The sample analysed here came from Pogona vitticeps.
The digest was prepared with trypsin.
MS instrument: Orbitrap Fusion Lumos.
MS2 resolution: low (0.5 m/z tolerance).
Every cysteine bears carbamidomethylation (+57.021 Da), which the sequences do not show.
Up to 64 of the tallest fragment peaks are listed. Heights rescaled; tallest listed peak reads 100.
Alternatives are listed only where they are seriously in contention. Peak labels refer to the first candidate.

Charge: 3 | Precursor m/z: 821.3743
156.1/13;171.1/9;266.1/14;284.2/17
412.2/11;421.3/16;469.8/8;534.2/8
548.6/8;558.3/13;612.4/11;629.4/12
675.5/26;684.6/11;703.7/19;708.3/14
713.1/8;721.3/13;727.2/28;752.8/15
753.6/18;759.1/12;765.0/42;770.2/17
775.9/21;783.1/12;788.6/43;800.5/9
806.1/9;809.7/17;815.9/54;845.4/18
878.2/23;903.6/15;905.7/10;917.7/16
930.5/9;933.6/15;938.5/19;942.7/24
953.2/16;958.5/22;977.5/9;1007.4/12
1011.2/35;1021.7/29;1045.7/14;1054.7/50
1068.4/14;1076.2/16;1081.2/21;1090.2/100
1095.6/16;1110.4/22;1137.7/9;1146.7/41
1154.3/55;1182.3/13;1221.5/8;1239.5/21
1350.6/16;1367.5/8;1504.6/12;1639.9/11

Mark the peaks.
156.1 y1, 171.1 b2, 266.1 y2-H2O or b3-H2O, 284.2 y2 or b3, 412.2 y7^2, 421.3 y3, 469.8 y8^2, 558.3 y4, 612.4 b11^2, 629.4 y5, 684.6 y12^2, 708.3 b7, 727.2 y19^3 or b20^3, 752.8 y13^2, 765.0 y20^3, 788.6 y21^3, 800.5 y14-H2O^2, 809.7 y14^2, 845.4 b8, 878.2 y15^2, 917.7 b17^2, 930.5 a9, 933.6 y16-H2O^2, 938.5 y8, 942.7 y16^2, 953.2 b18^2, 958.5 b9, 1011.2 y17^2, 1021.7 b19^2, 1054.7 y18^2, 1081.2 b20-H2O^2 or y19-H2O^2, 1090.2 y19^2 or b20^2, 1095.6 b10, 1110.4 y10, 1137.7 y20-H2O^2, 1146.7 y20^2, 1154.3 b21^2, 1182.3 y21^2, 1221.5 y11-H2O, 1239.5 y11, 1367.5 y12, 1504.6 y13, 1639.9 b15

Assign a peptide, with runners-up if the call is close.
1. VAIASHEHIHQEGDDGHAHHQH	0.99